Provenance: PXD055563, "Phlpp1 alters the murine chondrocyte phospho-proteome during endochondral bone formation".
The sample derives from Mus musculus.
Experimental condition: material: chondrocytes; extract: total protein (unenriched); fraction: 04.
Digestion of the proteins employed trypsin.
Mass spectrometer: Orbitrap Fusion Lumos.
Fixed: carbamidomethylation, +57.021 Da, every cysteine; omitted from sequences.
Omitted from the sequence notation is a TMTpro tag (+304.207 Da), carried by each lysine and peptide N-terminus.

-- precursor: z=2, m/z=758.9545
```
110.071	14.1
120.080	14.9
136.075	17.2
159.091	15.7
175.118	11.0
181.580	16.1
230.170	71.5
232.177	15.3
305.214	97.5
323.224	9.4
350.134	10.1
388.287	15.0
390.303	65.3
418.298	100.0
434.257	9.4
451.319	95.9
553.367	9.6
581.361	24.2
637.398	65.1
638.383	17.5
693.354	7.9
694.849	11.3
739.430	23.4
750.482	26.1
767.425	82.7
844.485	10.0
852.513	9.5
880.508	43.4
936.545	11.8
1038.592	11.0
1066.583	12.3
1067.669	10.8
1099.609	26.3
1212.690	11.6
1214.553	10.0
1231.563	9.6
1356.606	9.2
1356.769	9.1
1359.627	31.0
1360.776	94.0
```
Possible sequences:
#1 IYGELWK [0.99]
Molecular formula: C61[13C]14H115N11[15N]4O17; Monoisotopic mass: 1515.8946 Da; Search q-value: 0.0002; Species: Mus musculus; Residues whose order the peaks leave open: none
Assigned peaks:
| m/z | ion |
|---|---|
| 136.075 | Y immonium |
| 159.091 | W immonium |
| 305.214 | cleaved tag |
| 350.134 | int. YGE |
| 390.303 | a1 |
| 418.298 | b1 |
| 451.319 | y1 |
| 553.367 | a2 |
| 581.361 | b2 |
| 637.398 | y2 |
| 638.383 | b3 |
| 739.430 | a4 |
| 750.482 | y3 |
| 767.425 | b4 |
| 852.513 | a5 |
| 880.508 | b5 |
| 936.545 | y5 |
| 1038.592 | a6 |
| 1066.583 | b6 |
| 1099.609 | y6 |